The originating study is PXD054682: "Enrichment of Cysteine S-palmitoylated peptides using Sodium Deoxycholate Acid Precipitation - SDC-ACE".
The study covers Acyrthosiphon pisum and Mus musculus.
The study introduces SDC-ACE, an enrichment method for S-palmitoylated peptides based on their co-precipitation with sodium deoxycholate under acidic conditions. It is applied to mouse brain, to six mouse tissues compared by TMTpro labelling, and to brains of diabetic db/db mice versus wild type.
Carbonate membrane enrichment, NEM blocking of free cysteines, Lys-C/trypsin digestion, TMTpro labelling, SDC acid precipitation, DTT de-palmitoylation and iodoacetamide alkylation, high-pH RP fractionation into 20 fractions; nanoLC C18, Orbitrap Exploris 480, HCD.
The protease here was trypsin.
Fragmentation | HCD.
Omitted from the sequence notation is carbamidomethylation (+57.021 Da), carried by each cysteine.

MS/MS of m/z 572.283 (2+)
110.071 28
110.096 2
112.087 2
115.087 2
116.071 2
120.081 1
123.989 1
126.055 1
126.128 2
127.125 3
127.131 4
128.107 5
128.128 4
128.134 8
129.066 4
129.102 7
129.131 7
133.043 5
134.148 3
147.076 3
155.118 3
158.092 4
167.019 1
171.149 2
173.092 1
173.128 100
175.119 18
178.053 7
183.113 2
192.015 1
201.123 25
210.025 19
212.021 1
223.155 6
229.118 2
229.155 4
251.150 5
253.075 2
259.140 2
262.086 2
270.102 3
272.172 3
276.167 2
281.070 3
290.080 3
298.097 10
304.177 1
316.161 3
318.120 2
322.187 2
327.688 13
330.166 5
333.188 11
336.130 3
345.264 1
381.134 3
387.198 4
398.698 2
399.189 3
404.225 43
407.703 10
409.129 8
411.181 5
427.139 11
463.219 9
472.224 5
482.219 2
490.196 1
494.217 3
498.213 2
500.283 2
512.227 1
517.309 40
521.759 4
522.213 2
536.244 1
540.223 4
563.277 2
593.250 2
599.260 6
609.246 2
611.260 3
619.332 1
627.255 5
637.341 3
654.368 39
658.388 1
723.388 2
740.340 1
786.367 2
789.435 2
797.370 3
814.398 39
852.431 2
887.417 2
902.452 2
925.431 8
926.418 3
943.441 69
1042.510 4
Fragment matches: 110.07 -> imm. H; 112.09 -> imm. R-NH3; 129.07 -> int AG; 133.04 -> imm. C(cam); 158.09 -> y1-NH3; 173.13 -> a2; 175.12 -> y1; 183.11 -> b2-H2O; 201.12 -> b2; 223.16 -> int HI-CO; 229.12 -> int VE; 251.15 -> int HI; 259.14 -> y2-NH3; 262.09 -> int EC-CO; 270.10 -> int CH-CO; 276.17 -> y2; 290.08 -> int EC; 298.10 -> int CH; 316.16 -> y3-NH3; 322.19 -> int HIA; 327.69 -> y6++; 330.17 -> b3; 333.19 -> y3; 387.20 -> y4-NH3; 398.70 -> y7-H2O++; 399.19 -> y7-NH3++; 404.23 -> y4; 407.70 -> y7++; 409.13 -> int ECH-H2O; 411.18 -> int CHI; 427.14 -> int ECH; 463.22 -> y8-H2O++; 472.22 -> y8++; 482.22 -> int CHIA; 490.20 -> b4; 500.28 -> y5-NH3; 517.31 -> y5; 521.76 -> y9++; 540.22 -> int ECHI; 563.28 -> parent-H2O++; 599.26 -> a5; 609.25 -> b5-H2O; 627.26 -> b5; 637.34 -> y6-NH3; 654.37 -> y6; 740.34 -> b6; 797.37 -> y7-NH3; 814.40 -> y7; 925.43 -> y8-H2O; 926.42 -> y8-NH3; 943.44 -> y8; 1042.51 -> y9
Interpretation: TVECHIAGTR (99%)
PTMs: only the fixed ones
Formula: C46H78N16O16S
Calculated monoisotopic mass: 1142.5502 Da
Matched intensity: 81%
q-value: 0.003
From protein: Sodium/potassium-transporting ATPase subunit beta-3 (Atp1b3, P97370)
Position in protein: 246-255
Taxon: Mus musculus
Measured neutral mass: 1142.551 Da